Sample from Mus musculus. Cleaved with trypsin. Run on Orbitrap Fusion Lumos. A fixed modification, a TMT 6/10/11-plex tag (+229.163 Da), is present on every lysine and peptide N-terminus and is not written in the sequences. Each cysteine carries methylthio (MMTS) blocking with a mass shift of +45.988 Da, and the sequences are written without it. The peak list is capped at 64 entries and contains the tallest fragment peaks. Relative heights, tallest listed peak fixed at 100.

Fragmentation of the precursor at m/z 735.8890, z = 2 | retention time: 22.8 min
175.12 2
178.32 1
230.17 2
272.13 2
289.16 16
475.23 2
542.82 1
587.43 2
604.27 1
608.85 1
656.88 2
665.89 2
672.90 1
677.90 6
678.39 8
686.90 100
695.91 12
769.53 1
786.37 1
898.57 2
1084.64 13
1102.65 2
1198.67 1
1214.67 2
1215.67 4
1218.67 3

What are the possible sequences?
KLS(ph)EADNR - 99%

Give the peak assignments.
y1	175.12
intact tag	230.17
y2-NH3	272.13
y2	289.16
y4	475.23
b6-H3PO4++	542.82
b1	587.43
y5	604.27
precursor-H3PO4++	686.90
b3-H3PO4	769.53
y7-H3PO4	786.37
b4-H3PO4	898.57
b6-H3PO4	1084.64

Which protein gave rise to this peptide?
Translocon-associated protein subunit gamma (Ssr3, Q9DCF9), residues 103 to 110.

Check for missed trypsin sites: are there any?
Total missed: 1 (after K1).

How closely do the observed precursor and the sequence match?
The calculated value is m/z 735.8895, and the resulting error is -0.7 ppm.

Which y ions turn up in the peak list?
y1, y2, y4 and y5.